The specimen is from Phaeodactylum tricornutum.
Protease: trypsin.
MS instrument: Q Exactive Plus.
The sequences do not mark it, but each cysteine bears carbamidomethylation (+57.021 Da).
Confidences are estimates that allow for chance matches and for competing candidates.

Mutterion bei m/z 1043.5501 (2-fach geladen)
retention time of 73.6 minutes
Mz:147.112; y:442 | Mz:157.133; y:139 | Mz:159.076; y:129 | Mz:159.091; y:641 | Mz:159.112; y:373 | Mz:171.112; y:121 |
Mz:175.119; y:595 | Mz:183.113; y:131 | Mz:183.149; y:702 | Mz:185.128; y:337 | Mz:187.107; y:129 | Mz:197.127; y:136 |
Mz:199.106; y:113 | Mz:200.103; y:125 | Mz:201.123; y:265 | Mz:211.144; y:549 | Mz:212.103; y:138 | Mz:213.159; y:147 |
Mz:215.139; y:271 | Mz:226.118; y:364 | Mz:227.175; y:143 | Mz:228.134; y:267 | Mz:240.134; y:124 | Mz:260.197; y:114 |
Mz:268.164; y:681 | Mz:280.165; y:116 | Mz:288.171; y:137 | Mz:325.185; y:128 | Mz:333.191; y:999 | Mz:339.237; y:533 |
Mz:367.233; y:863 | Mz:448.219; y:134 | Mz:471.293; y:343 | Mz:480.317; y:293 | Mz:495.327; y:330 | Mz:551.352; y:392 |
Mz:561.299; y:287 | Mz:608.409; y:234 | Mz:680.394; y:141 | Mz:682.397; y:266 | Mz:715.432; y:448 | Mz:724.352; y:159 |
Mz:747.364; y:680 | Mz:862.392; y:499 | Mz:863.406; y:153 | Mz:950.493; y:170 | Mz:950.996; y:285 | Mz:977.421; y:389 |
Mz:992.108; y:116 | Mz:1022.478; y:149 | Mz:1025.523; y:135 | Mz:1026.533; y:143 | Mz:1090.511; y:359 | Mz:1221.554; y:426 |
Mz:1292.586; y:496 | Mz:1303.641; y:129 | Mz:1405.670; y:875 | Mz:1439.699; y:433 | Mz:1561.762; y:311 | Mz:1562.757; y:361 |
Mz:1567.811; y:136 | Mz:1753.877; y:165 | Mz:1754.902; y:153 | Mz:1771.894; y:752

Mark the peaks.
y1 147.11, y2 333.19, y3 448.22, y4 561.30, y6 747.36, y7 862.39, y8 977.42, y9 1090.51, y10 1221.55, y11 1292.59, y12 1405.67, y14 1561.76, y16 1771.89, y17^2+ 950.49, b2 187.11, b17 1753.88, a2 159.11, internal LA-28 157.13, internal LG 171.11, internal PL-28 183.15, internal LA 185.13, internal PL 211.14, internal VL 213.16, internal PLG 268.16, internal KPL 339.24, internal PLGV 367.23, internal PLGVL 480.32, internal PLGVLA 551.35, imm(W) 159.09, y17^2+ 13C 951.00, y14 13C 1562.76

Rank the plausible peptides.
SVKPLGVLAMIDDGELDWK 0.99

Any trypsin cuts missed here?
None were missed.